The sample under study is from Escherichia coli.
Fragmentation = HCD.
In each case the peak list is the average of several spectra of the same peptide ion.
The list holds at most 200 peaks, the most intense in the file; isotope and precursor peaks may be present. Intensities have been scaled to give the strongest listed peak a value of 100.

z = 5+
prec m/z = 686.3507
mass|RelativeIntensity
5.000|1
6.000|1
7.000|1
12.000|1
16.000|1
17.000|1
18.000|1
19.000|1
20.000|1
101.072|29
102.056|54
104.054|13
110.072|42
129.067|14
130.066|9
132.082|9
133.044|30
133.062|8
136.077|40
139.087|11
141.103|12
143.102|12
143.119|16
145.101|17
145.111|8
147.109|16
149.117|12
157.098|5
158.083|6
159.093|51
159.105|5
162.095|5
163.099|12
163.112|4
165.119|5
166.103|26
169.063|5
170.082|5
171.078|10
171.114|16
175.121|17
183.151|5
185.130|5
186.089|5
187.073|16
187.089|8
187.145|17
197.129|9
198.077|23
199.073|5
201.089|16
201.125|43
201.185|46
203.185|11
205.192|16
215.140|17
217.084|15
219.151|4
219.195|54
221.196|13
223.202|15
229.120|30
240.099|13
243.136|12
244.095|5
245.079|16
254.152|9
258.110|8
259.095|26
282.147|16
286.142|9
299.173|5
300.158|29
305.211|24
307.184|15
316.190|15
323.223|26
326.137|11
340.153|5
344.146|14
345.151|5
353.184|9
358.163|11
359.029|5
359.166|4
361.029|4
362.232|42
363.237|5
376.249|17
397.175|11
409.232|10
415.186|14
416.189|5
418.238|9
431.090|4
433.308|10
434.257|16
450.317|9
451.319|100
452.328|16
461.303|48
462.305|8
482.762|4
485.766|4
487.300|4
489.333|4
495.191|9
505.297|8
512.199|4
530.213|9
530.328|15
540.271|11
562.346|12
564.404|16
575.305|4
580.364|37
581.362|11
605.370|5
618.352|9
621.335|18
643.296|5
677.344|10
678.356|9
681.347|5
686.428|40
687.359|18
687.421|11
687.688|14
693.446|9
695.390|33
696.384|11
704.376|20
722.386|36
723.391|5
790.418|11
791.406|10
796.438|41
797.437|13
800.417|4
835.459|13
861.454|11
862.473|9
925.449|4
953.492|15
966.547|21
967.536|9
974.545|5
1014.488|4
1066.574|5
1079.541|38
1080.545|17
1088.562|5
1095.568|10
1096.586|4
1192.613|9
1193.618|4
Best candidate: [iTRAQ8plex]-GVC[Carbamidomethyl]TLEDLAEQGIDDLADIEGLTDEK[iTRAQ8plex]
Estimated confidence: 99%
Modified residues: an iTRAQ 8-plex tag on the N-terminus, carbamidomethylation on C3 and an iTRAQ 8-plex tag on K26
Molecular formula: C131[13C]14H239N35[15N]2O55S
Calculated monoisotopic mass: 3426.7173 Da
Protein match: Transcription termination/antitermination protein NusA (nusA, P0AFF6)
Stretches of unproven order: E6-D7, A9-I19, G21-L22
Peaks accounted for:
101.072 immonium Q
102.056 immonium E
133.044 immonium C(cam)
286.142 int(GID)
299.173 int(QGI)
300.158 int(DLA)
305.211 whole tag
340.153 int(LED-H2O)
344.146 int(IDD)
345.151 int(IDD)+i
358.163 int(LED)
359.166 int(LED)+i
362.232 b1
363.237 b1+i
415.186 int(DDLA)
416.189 int(DDLA)+i
433.308 a2
451.319 y1
452.328 y1+i
461.303 b2
462.305 b2+i
562.346 y2-H2O
580.364 y2
581.362 y2+i
621.335 b3
678.356 y3-NH3
695.390 y3
696.384 y3+i
704.376 b4-H2O
722.386 b4
723.391 b4+i
796.438 y4
797.437 y4+i
835.459 b5
966.547 y6
967.536 y6+i
1079.541 b7
1080.545 b7+i
1095.568 y7
1096.586 y7+i
1192.613 b8
1193.618 b8+i